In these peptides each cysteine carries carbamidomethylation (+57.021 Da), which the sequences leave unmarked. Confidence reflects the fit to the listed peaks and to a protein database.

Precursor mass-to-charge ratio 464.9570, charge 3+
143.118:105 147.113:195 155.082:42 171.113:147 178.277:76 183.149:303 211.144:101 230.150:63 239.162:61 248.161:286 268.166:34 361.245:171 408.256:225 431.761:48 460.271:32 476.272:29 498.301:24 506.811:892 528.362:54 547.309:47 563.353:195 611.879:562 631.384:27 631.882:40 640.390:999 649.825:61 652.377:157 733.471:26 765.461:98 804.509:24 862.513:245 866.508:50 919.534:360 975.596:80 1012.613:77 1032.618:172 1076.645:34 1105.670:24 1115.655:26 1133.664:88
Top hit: LGPLPRVLADITK
Estimated confidence: 0.99
Molecular formula: C64H113N17O17; Monoisotopic mass: 1391.8500 Da; Neutral mass: 1391.849 Da; Residues the ladder does not order: P5-V7
Ions assigned: 143.118 -> a2, 147.113 -> y1, 155.082 -> int. GP, 171.113 -> b2, 183.149 -> int. PL-CO, 211.144 -> int. PL, 230.150 -> y2-H2O, 248.161 -> y2, 268.166 -> b3, 361.245 -> y3, 408.256 -> y11+++, 476.272 -> y4, 498.301 -> y9-NH3++, 506.811 -> y9++, 547.309 -> y5, 563.353 -> y10++, 611.879 -> y11++, 631.384 -> y12-H2O++, 631.882 -> y12-NH3++, 640.390 -> y12++, 652.377 -> int. PRVLAD, 733.471 -> b7, 1012.613 -> y9, 1032.618 -> b10

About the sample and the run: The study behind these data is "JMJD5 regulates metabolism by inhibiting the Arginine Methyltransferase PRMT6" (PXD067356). The study's record names Homo sapiens and Mus musculus. Conditions of this sample: genotype: JMJD5 wild type. Protease for the digest: trypsin. Which instrument and fragmentation? Orbitrap Fusion Lumos and HCD.